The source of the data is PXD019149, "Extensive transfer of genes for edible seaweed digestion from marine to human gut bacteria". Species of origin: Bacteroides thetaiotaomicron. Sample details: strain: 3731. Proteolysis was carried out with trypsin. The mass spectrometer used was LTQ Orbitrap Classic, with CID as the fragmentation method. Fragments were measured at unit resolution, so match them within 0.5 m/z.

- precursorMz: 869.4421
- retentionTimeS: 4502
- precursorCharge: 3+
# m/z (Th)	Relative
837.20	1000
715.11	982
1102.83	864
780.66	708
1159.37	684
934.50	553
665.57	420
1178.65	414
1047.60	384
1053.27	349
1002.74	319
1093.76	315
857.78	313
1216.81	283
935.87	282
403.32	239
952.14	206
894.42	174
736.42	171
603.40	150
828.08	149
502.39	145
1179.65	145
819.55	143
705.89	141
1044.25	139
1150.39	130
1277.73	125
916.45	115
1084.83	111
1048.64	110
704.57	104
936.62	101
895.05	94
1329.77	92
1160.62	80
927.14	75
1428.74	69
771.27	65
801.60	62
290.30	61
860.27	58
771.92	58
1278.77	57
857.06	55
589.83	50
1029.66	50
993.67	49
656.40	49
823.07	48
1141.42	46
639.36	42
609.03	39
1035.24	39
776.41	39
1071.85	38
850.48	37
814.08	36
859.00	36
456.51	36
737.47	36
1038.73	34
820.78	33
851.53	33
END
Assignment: SVGIHLEPGPDGGLVMLDDTTVLDR
Match probability: 0.99
Mass error: -0.5 ppm | Share of listed intensity explained: 88% | Backbone bonds with an ion: 12 of 24 | Protein match: DNA-binding protein (BatF92_21130, A0A0P0F5E1) | Protein's organism: Bacteroides thetaiotaomicron | Measured neutral mass: 2605.304 Da | Residues the ladder does not order: S1-E7, P8-G13, D24-R25
Annotated peaks:
  290.30 y2
  403.32 y3
  502.39 y4
  603.40 y5
  704.57 y6
  819.55 y7
  934.50 y8
  1047.60 y9
  1178.65 y10
  589.83 y10^2
  1277.73 y11
  639.36 y11^2
  935.87 y18^2
  736.42 b7
  609.03 b13^2
  1329.77 b14
  665.57 b14^2
  1428.74 b15
  715.11 b15^2
  780.66 b16^2
  837.20 b17^2
  894.42 b18^2
  952.14 b19^2
  1002.74 b20^2
  1053.27 b21^2
  1102.83 b22^2
  1159.37 b23^2
  916.45 y8-18
  1029.66 y9-18
  927.14 y18-18^2
  656.40 b14-18^2
  705.89 b15-18^2
  828.08 b17-18^2
  993.67 b20-18^2
  1044.25 b21-18^2
  1093.76 b22-18^2
  1150.39 b23-18^2
  1216.81 b24^2 or b13
  737.47 b7 13C
  1048.64 y9 13C
  1179.65 y10 13C
  1278.77 y11 13C